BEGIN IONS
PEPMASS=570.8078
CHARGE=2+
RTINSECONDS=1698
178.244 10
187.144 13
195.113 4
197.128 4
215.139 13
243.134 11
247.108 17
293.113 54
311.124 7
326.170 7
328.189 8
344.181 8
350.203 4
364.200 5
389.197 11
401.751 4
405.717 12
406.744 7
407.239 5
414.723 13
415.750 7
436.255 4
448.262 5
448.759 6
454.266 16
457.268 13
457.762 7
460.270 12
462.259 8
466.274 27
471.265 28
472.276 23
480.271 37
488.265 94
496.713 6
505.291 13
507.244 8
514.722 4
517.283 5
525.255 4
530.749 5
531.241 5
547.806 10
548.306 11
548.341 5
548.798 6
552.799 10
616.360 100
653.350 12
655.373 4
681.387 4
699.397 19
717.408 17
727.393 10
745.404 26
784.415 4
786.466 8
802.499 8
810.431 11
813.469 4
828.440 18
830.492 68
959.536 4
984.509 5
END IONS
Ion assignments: y2 311.124, y4 525.255, y5 653.350, y8 984.509, b3 389.197, b4 488.265, b5 616.360, b6 717.408, b7 830.492, b7++ 415.750, b8 959.536, b8++ 480.271, y2-H2O 293.113, y4-H2O 507.244, b6-H2O 699.397, b6-H2O++ 350.203, b7-NH3 813.469, b7-H2O++ 406.744, b7-NH3++ 407.239, b8-H2O++ 471.265, a4 460.270, a7 802.499, int TL-CO 187.144, int TL-H2O 197.128, int TL 215.139, int LE 243.134, int TLE-H2O 326.170, int TLE 344.181, int KTLE 472.276
Interpretation: RTMVKTLEY, probability 0.99
PTMs: none
Mass error: +0.1 ppm
Explained intensity: 65%
Bond coverage: 7 of 8
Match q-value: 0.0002
Protein match: VPS35 endosomal protein-sorting factor-like (VPS35L, Q7Z3J2)
Position in protein: 929-937
Observed mass: 1139.601 Da

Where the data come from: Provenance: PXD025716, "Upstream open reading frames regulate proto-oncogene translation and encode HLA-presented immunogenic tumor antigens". In terms of species, the sample is from Homo sapiens. Prep note: protease digestion skipped. The technique used to fragment the peptides was CID.